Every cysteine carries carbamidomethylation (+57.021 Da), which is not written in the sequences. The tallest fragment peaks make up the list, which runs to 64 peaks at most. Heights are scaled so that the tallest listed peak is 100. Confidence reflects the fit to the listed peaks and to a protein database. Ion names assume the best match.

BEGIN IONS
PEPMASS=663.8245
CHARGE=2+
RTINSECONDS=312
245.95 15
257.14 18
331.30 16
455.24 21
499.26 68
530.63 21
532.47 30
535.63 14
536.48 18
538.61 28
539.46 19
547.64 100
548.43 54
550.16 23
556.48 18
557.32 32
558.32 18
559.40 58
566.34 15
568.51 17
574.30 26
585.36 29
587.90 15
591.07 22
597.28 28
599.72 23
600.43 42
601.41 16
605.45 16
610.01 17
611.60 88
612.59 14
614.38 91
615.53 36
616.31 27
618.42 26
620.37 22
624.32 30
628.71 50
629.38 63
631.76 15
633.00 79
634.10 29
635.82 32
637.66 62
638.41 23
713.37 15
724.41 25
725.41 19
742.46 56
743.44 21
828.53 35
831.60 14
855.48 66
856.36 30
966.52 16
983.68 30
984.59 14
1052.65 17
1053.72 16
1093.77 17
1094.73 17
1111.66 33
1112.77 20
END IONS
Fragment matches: 499.26 = y4, 614.38 = y5 +D, 742.46 = y6 +Q, 855.48 = y7 +L, 983.68 = y8 +Q, 1111.66 = y9 +Q, 556.48 = y9^2, 620.37 = y10^2 +Q, 585.36 = b5, 713.37 = b6 +Q, 828.53 = b7 +D, 1052.65 = b9 +SH, 724.41 = y6-18, 966.52 = y8-17, 455.24 = b4-17, 615.53 = y5 isotope, 743.44 = y6 isotope, 856.36 = y7 isotope, 984.59 = y8 isotope, 1112.77 = y9 isotope
ID: SQQQLQDSHQK (prob. 0.99)
Molecular formula: C53H87N19O21; Error: +1.5 ppm; Neutral mass: 1325.634 Da

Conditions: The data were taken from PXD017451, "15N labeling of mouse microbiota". The proteins were cleaved with trypsin. Peptides were fragmented with CID and the spectra were recorded on LTQ Orbitrap Elite. Fragment tolerance: 0.5 m/z.